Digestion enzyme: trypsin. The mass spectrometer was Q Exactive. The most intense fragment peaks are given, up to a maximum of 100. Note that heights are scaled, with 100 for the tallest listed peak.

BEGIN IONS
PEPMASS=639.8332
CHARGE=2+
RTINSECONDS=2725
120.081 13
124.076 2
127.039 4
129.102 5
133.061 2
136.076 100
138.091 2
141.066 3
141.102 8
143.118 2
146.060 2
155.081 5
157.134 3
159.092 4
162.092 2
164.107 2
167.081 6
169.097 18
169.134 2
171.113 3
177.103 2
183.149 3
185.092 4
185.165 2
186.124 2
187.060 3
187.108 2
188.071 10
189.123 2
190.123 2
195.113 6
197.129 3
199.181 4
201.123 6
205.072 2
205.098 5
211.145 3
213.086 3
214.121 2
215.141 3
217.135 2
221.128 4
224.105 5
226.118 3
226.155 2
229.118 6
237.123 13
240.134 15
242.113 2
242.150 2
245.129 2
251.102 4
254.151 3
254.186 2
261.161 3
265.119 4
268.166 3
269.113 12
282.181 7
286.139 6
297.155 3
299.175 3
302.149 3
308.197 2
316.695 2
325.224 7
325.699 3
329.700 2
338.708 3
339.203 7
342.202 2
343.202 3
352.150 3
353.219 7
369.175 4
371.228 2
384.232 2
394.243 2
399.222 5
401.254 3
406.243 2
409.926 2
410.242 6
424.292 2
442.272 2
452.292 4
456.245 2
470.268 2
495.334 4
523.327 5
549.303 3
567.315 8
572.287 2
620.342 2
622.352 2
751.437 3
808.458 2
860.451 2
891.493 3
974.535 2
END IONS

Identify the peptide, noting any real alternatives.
{"APAIGIDLGTTYS": "99%"}

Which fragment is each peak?
269.113 y2 +YS, 169.097 b2 +AP, 240.134 b3 +A, 353.219 b4 +I, 410.242 b5 +G, 523.327 b6 +I, 751.437 b8 +DL, 808.458 b9 +G, 251.102 y2-H2O, 352.150 y3-H2O, 620.342 b7-H2O, 891.493 b10-H2O, 141.102 a2, 325.224 a4, 242.150 int AIG, 282.181 int PAI, 286.139 int GID, 339.203 int PAIG, 342.202 int IDL, 399.222 int IGID, 567.315 int PAIGID, 136.076 Y immonium

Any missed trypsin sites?
It has none.

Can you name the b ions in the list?
b2, b3, b4, b5, b6, b8 and b9.

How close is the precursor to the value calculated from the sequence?
We calculate m/z 639.8324, so the error is +1.2 ppm.